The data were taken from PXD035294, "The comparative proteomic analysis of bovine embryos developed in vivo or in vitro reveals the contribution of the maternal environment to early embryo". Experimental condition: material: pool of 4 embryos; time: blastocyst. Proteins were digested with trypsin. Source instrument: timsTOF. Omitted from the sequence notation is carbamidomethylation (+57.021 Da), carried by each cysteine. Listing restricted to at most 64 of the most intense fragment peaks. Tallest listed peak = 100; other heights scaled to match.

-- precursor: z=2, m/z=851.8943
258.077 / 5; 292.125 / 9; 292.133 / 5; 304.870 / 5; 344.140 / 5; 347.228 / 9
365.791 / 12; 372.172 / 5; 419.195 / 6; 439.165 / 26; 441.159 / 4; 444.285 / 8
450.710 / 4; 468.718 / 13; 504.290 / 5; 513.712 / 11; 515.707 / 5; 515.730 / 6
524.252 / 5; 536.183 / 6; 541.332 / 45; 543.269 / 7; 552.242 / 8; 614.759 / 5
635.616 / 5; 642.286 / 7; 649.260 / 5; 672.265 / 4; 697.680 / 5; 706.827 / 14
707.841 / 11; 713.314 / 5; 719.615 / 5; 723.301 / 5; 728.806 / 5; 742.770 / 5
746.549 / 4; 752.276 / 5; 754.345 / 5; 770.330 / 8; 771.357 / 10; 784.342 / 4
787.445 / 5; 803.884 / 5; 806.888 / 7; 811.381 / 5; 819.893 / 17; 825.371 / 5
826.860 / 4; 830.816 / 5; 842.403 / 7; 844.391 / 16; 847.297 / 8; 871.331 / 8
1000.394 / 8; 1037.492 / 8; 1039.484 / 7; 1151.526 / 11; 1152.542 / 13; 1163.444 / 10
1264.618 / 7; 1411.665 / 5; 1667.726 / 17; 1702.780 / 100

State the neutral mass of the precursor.
1701.774 Da, calculated as (m/z − 1.00728) × 2.

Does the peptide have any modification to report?
Yes, list oxidation on M3 and oxidation on M8.

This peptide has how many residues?
Residue count: 14.

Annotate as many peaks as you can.
347.228 = y3 | 444.285 = y4 | 541.332 = y5 | 1037.492 = y9 | 1151.526 = y10 | 1264.618 = y11 | 1411.665 = y12 | 292.133 = b2 | 439.165 = b3 | 552.242 = b4 | 723.301 = b6 | 649.260 = b5-NH3 | 524.252 = a4 | 819.893 = prec-CH4SO^2 | 1702.780 = prec

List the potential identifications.
YQM(ox)INGEM(ox)YPPTVK
Est. probability: 99%

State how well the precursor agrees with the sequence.
Compared with the calculated m/z (851.8944), the error amounts to -0.1 ppm.

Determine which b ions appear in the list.
b2, b3, b4 and b6.

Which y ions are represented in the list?
y3, y4, y5, y9, y10, y11 and y12.

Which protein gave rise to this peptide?
Prostaglandin G/H synthase 2 (PTGS2, O62698), residues 240 to 253.